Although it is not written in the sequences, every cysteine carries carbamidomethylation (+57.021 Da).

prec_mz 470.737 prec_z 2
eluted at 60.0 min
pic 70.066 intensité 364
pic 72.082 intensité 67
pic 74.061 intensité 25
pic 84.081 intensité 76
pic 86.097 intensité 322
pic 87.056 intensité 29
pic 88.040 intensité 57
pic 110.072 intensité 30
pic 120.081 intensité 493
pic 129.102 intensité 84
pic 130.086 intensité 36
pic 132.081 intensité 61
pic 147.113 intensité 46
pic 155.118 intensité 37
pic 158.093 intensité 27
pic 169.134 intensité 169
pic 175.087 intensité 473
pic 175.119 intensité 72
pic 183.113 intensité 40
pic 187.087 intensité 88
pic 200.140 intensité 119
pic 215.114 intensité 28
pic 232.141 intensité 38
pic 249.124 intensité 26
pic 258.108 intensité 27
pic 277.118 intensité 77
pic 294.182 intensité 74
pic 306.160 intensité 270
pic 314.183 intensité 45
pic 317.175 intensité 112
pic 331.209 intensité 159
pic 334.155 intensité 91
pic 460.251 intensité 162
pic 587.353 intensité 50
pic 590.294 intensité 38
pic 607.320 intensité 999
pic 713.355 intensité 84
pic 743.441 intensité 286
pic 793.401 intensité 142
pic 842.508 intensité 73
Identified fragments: immonium V (72.082), immonium F (120.081), y1-NH3 (158.093), y1 (175.119), y2-NH3 (215.114), y2 (232.141), internal FE-CO (249.124), internal FE (277.118), a2 (306.160), y3-NH3 (314.183), y3 (331.209), b2 (334.155), y4 (460.251), y5-NH3 (590.294), y5 (607.320), y6 (793.401)
Sequence: FWFEVGR
Match probability: 0.99
Next best: none
Modified residues: none | Molecular formula: C47H61N11O10 | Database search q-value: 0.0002 | Observed mass: 939.459 Da | Order taken from the database: none

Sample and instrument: The sample was prepared from Schistosoma mansoni. Experimental condition: material: esophageal fragment; time: adult, 45 days after mouse infection. The digestion used trypsin.